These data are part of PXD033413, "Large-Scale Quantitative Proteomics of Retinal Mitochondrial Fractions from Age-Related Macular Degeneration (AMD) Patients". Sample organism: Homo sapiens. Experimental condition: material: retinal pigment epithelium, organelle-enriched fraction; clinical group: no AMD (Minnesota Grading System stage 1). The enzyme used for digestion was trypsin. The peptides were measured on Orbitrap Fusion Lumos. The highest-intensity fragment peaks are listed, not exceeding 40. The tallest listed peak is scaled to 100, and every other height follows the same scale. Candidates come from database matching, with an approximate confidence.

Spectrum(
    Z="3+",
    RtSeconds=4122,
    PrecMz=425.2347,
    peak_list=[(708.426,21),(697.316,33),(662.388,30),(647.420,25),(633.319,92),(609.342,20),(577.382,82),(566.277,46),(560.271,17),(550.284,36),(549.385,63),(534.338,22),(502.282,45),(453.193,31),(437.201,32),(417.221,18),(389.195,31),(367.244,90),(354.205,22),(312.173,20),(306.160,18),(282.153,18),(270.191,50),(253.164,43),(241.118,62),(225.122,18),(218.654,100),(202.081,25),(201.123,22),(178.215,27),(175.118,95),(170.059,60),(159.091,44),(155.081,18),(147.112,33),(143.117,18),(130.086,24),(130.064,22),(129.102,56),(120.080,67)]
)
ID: LRPPIMIM[+15.9949]MR
Conf.: likely, 70%
Alternatives: LRPPIMIMM[+15.9949]R (long shot, 20%); LRPPIM[+15.9949]IMMR (long shot, 10%)
The site of the modification is ambiguous.
Protein: Lanosterol 14-alpha demethylase (CYP51A1, Q16850)
Position in protein: 379-388
Protein's organism: Homo sapiens
Neutral mass: 1272.682 Da
Peak labels (best match): y1 175.118 | y5-CH4SO 633.319 | b3 367.244 | b5 577.382 | a5 549.385 | b2 270.191 | y4 566.277 | y4-CH4SO 502.282 | b2-NH3 253.164 | y5 697.316 | y3 453.193 | y3-CH4SO 389.195 | b6 708.426 | y2 306.160